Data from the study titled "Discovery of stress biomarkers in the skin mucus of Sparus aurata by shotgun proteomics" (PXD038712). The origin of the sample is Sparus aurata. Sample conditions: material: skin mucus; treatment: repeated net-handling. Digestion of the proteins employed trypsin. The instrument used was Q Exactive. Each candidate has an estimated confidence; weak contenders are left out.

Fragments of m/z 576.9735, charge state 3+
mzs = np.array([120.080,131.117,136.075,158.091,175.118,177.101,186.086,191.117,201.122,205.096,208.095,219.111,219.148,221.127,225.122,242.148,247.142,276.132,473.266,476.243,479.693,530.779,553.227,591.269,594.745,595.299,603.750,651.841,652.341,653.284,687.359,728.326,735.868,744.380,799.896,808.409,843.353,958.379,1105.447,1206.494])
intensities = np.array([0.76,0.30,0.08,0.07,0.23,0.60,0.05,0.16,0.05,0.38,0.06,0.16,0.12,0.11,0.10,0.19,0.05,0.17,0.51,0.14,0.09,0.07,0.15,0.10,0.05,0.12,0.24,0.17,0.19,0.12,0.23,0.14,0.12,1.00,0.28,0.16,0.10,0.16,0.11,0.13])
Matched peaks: {"y1": 175.118, "y7++": 473.266, "y8++": 530.779, "y9++": 595.299, "y10++": 651.841, "y11++": 687.359, "y12++": 744.380, "y13++": 808.409, "b2": 242.148, "y1-NH3": 158.091, "y12-NH3++": 735.868, "y13-NH3++": 799.896, "b2-NH3": 225.122, "internal NA": 186.086, "y10++ 13C": 652.341}
Interpretation: LQNALEDLREIQMR
Assignment confidence: high
Elemental formula: C72H125N23O24S
Calculated mass: 1727.8989 Da
Share of listed intensity explained: 44%
Protein's organism: Sparus aurata
Observed mass: 1727.899 Da
Looks chimeric with: GFAFVTFDDHDSVDR/3 at m/z 576.59, with b2 205.096, b3 276.132, y4 476.243, y5 591.269, y6 728.326, y7 843.353, y8 958.379, y9 1105.447, y10 1206.494